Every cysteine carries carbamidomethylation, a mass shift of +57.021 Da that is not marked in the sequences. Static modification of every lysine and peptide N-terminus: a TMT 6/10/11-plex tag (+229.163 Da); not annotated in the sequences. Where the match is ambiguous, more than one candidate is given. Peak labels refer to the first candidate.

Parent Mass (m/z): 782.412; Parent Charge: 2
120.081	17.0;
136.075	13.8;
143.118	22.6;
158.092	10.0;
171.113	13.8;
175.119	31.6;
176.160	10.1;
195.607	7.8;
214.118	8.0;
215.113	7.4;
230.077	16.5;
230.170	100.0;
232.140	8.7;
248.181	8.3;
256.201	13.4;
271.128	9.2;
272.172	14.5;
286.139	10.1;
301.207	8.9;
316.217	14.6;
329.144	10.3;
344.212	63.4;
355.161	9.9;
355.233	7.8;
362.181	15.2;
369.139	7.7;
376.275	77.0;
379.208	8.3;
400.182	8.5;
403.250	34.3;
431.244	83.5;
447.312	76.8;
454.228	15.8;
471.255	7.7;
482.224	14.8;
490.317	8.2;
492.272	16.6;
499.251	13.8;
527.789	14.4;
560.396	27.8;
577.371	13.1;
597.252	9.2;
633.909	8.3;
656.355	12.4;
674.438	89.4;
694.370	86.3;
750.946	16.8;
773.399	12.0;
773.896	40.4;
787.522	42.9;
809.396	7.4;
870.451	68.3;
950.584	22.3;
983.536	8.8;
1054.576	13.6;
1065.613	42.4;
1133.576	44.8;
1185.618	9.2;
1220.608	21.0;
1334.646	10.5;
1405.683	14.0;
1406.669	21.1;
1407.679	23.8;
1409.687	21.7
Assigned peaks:
  175.119 y1 +R
  232.140 y2 +G
  379.208 y3 +F
  694.370 y6 +IAM
  809.396 y7 +D
  1133.576 y11
  1220.608 y12 +S
  344.212 b1 +N
  431.244 b2 +S
  656.355 b5 +PGA
  870.451 b7 +VD
  983.536 b8 +I
  1054.576 b9 +A
  1185.618 b10 +M
  158.092 y1-NH3
  215.113 y2-NH3
  362.181 y3-NH3
  316.217 a1
  403.250 a2
  773.399 precursor-H2O^2
  773.896 precursor-NH3^2
  143.118 AV-CO internal
  171.113 AV internal
  286.139 AVD internal
  120.081 imm(F)
  230.170 whole tag
Possible sequences:
- NSPGAVDIAMFGR 99%
Modified residues: only the fixed ones
Theoretical neutral mass: 1562.8078 Da
Protein: Type I-E CRISPR-associated protein Cas7/Cse4/CasC (cas7e, A0ABX6ND85)
Position in protein: 192-204
Species: Oceanidesulfovibrio marinus
Precursor neutral mass: 1562.809 Da

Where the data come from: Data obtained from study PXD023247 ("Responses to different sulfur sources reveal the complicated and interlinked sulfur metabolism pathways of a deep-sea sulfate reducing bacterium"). The sample was sourced from Oceanidesulfovibrio marinus. Conditions of this sample: run type: fraction series; strain: CS1; material: cells. Digestion was done with trypsin. For these measurements the instrument was Q Exactive Plus and fragmentation was done by HCD.